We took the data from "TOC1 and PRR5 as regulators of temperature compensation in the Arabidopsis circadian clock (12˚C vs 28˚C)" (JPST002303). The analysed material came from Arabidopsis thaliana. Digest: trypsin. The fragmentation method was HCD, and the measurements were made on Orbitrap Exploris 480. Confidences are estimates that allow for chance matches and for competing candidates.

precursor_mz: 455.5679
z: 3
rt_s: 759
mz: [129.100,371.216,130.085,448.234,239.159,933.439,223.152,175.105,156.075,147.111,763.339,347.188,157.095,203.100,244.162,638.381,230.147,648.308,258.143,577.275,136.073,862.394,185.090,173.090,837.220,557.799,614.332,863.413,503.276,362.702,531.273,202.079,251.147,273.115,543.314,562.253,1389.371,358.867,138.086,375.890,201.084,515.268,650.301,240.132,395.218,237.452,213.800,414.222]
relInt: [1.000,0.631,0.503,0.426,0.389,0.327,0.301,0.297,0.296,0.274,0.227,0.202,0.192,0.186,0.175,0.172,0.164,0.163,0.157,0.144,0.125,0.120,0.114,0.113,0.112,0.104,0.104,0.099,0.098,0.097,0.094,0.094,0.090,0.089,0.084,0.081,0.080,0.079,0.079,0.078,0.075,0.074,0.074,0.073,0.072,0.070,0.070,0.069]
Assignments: 129.100 -> y1-H2O, 130.085 -> y1-NH3, 147.111 -> y1, 175.105 -> a2, 185.090 -> b2-H2O, 203.100 -> b2, 258.143 -> y2-H2O, 347.188 -> y3, 448.234 -> y4, 503.276 -> b5, 531.273 -> y10²⁺, 577.275 -> y5, 648.308 -> y6, 763.339 -> y7, 933.439 -> y9
Suggested sequence: TTTKAVDAETAEK
Conf.: 0.99
Mods: none; Theoretical neutral mass: 1363.6831 Da; Explained intensity: 48%; Bond coverage: 10 of 12; Taxon: Streptococcus sp.; Observed mass: 1363.682 Da; Cleavage: one end was not made by the enzyme; Residues whose order the peaks leave open: A11-E12